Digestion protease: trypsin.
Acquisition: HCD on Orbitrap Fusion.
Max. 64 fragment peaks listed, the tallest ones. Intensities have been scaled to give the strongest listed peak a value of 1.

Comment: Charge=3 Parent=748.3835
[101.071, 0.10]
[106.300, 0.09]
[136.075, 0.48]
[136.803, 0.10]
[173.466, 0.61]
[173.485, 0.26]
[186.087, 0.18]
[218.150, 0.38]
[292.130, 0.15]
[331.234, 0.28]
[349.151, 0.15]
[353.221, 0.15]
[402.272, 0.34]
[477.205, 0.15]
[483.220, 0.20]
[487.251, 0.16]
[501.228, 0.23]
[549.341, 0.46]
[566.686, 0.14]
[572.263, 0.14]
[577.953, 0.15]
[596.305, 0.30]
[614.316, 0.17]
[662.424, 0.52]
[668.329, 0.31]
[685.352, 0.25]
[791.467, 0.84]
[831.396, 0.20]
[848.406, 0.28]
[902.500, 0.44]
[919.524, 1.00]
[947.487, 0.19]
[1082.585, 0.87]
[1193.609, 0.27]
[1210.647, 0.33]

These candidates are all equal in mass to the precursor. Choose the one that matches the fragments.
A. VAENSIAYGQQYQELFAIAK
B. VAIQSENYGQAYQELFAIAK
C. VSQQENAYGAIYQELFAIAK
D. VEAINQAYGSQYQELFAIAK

Candidate A: VAENSIAYGQQYQELFAIAK. Count the b and y ions that match: 13 for A, 8 for B, 9 for C and 9 for D.

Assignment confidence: almost certain
Ions assigned:
218.150: y2
331.234: y3
402.272: y4
549.341: y5
662.424: y6
791.467: y7
919.524: y8
1082.585: y9
1210.647: y10
501.228: b5
614.316: b6
685.352: b7
848.406: b8
902.500: y8-NH3
1193.609: y10-NH3
483.220: b5-H2O
596.305: b6-H2O
668.329: b7-NH3
831.396: b8-NH3
186.087: internal-GQ
292.130: internal-QY
349.151: internal-YGQ
101.071: immonium Q
136.075: immonium Y